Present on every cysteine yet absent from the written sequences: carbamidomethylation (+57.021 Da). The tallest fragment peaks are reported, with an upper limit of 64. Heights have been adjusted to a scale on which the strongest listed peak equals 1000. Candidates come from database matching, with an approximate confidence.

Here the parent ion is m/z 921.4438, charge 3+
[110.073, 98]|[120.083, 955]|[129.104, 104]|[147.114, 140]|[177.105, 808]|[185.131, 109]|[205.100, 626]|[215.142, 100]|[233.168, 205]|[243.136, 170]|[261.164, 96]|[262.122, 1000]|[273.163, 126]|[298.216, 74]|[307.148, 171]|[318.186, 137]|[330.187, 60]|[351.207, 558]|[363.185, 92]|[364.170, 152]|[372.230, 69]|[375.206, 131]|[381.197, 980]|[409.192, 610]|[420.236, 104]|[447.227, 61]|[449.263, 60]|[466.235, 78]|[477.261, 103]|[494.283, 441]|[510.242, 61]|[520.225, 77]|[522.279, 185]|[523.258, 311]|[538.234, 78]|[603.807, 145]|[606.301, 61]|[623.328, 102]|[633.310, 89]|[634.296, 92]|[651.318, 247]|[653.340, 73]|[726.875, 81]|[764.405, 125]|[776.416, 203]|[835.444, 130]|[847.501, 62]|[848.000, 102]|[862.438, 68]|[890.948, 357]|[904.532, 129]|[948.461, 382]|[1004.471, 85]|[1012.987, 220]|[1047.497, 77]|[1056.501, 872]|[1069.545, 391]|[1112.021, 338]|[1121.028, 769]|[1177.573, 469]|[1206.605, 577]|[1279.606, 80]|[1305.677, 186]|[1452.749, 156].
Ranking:
#1 GFGFIESEDGGDVFVHFSAIQGDGFK	99%
Modified residues: none
Calculated monoisotopic mass: 2761.2660 Da
Error: +15.8 ppm
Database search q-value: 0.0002
From protein: Cold-shock protein (RAK27_02485, A0AAW9JXU8)
Organism: Carnobacterium maltaromaticum
Precursor neutral mass: 2761.310 Da
Labelled peaks:
[110.073, 98] "immonium H"|[120.083, 955] "immonium F"|[129.104, 104] "y1-H2O+"|[147.114, 140] "y1+"|[177.105, 808] "a2+"|[185.131, 109] "internal-AI"|[205.100, 626] "b2+"|[215.142, 100] "internal-IE-CO"|[233.168, 205] "internal-FI-CO"|[243.136, 170] "internal-IE"|[261.164, 96] "internal-FI"|[262.122, 1000] "b3+"|[273.163, 126] "unknown"|[298.216, 74] "unknown"|[307.148, 171] "unknown"|[318.186, 137] "internal-GFI"|[330.187, 60] "unknown"|[351.207, 558] "y3+"|[363.185, 92] "unknown"|[364.170, 152] "unknown"|[372.230, 69] "unknown"|[375.206, 131] "unknown"|[381.197, 980] "a4+"|[409.192, 610] "b4+"|[420.236, 104] "unknown"|[447.227, 61] "internal-GFIE"|[449.263, 60] "unknown"|[466.235, 78] "y4+"|[477.261, 103] "unknown"|[494.283, 441] "a5+"|[510.242, 61] "unknown"|[520.225, 77] "unknown"|[522.279, 185] "b5+"|[523.258, 311] "y5+"|[538.234, 78] "unknown"|[603.807, 145] "y11++"|[606.301, 61] "unknown"|[623.328, 102] "a6+"|[633.310, 89] "b6-H2O+"|[634.296, 92] "y6-NH3+"|[651.318, 247] "b6+"|[653.340, 73] "y12++"|[726.875, 81] "y13++"|[764.405, 125] "y7+"|[776.416, 203] "y14++"|[835.444, 130] "y8+"|[847.501, 62] "unknown"|[848.000, 102] "unknown"|[862.438, 68] "y16++"|[890.948, 357] "y17++"|[904.532, 129] "unknown"|[948.461, 382] "y18++"|[1004.471, 85] "y19-NH3++"|[1012.987, 220] "y19++"|[1047.497, 77] "b20-H2O++"|[1056.501, 872] "b20++"|[1069.545, 391] "y10+"|[1112.021, 338] "b21-NH3++"|[1121.028, 769] "y21++"|[1177.573, 469] "y22++"|[1206.605, 577] "y11+"|[1279.606, 80] "y24++"|[1305.677, 186] "y12+"|[1452.749, 156] "y13+".

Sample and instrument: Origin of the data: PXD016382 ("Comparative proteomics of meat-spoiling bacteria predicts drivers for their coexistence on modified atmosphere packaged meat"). Conditions of this sample: material: bacterial cells; medium: meat simulation medium; time: exponential growth phase. Enzymatic digestion was performed using trypsin. Note that the data were acquired on Q Exactive HF-X with HCD fragmentation.